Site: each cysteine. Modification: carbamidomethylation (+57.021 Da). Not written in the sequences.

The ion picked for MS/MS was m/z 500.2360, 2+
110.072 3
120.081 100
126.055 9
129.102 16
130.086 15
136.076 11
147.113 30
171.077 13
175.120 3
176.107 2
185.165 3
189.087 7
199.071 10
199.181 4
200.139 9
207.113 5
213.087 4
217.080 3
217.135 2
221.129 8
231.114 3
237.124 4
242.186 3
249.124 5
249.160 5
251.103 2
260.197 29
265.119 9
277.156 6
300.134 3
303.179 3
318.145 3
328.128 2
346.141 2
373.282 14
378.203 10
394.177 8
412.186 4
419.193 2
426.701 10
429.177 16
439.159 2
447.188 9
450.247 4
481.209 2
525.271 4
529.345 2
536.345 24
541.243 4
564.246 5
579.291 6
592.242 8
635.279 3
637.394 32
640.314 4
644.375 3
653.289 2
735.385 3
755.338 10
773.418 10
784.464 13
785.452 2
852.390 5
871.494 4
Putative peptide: FPDVFCSK - confident, 99%
Mods: only the fixed ones
Mass error: +4.3 ppm
Share of listed intensity explained: 36%
Neutral mass: 998.457 Da
Peaks accounted for:
mz,ion
147.113,y1
394.177,y3
541.243,y4
640.314,y5
755.338,y6
852.390,y7
426.701,y7 2+
129.102,y1-H2O
130.086,y1-NH3
217.135,a2
120.081,imm(F)

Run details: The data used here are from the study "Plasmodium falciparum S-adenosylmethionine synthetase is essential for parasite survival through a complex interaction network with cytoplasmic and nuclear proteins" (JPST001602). Sample conditions: organism: Plasmodium falciparum; strain: NF54; extract: streptavidin pull-down of biotinylated proteins; method: nanoLC-MS/MS Orbitrap Exploris 480 DDA positive mode. Cleaved with trypsin. Fragmentation used: HCD.